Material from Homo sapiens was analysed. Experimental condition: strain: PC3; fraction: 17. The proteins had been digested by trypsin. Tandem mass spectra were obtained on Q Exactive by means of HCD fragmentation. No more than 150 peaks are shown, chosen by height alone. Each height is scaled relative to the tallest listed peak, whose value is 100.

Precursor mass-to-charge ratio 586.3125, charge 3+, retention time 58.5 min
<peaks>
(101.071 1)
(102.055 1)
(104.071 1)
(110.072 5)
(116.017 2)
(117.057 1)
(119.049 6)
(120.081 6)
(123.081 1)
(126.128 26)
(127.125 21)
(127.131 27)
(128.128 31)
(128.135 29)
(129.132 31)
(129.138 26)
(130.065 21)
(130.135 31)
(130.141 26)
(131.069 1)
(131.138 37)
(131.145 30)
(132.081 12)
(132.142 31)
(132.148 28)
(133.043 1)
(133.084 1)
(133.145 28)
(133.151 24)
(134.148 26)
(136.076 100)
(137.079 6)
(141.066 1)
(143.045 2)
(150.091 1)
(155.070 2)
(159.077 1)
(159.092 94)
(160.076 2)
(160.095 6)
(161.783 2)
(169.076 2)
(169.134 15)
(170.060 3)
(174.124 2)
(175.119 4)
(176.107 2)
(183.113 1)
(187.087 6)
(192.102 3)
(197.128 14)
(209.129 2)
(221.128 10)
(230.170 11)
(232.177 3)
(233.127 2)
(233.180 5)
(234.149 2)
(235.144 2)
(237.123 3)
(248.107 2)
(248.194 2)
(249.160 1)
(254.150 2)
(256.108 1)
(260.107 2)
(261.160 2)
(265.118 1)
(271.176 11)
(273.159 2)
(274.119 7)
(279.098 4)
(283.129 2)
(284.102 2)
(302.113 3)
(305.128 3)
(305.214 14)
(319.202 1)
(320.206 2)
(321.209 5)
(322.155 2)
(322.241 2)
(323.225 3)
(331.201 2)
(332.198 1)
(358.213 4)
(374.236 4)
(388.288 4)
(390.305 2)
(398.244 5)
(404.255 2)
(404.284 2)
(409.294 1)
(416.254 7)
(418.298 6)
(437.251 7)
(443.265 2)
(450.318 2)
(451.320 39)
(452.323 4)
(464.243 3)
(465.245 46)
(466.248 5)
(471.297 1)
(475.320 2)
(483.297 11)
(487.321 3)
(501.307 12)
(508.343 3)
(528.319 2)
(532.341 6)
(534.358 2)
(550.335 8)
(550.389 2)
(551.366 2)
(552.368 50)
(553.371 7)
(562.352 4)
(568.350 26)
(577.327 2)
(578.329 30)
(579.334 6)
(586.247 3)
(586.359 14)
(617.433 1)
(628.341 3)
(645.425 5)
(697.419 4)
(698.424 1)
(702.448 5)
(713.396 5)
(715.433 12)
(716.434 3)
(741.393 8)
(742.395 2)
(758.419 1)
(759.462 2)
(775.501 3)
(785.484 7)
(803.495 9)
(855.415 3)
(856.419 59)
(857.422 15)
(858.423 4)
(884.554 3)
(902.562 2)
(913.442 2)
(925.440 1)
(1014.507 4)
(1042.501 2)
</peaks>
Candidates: {"(+304.21)-C(+57.02)LYDWYTK(+304.21)": "99%"}
Molecular formula: C70[13C]14H123N13[15N]4O21S; Calculated monoisotopic mass: 1755.9151 Da; Backbone bonds with an ion: 7 of 7; Protein match: Acylamino-acid-releasing enzyme (APEH, P13798); Position in protein: 332-339; Organism: Homo sapiens; Cleavage: one end was not made by the enzyme
Marked peaks: 136.076 immonium Y | 159.092 immonium W | 856.419 b4 | 552.368 y2 | 465.245 b1 | 451.320 y1 | 131.138 reporter ion | 128.128 reporter ion | 132.142 reporter ion | 129.132 reporter ion | 130.135 reporter ion | 131.145 reporter ion | 578.329 b2 | 128.135 reporter ion | 132.148 reporter ion | 133.145 reporter ion | 127.131 reporter ion | 130.141 reporter ion | 126.128 reporter ion | 134.148 reporter ion | 129.138 reporter ion | 133.151 reporter ion | 127.125 reporter ion | 857.422 b4 isotope | 305.214 tag ion | 715.433 y3 | 550.335 a2 | 741.393 b3 | 553.371 y2 isotope | 274.119 int DW-CO | 437.251 a1 | 579.334 b2 isotope | 160.095 immonium W isotope | 137.079 immonium Y isotope | 713.396 a3 | 466.248 b1 isotope | 452.323 y1 isotope | 279.098 int YD | 697.419 y3-H2O | 858.423 b4 2nd isotope | 1014.507 a5 | 302.113 int DW | 237.123 int YT-CO | 716.434 y3 isotope | 534.358 y2-H2O | 1042.501 b5 | 742.395 b3 isotope | 698.424 y3-H2O isotope | 265.118 int YT | 133.043 immonium C(cam)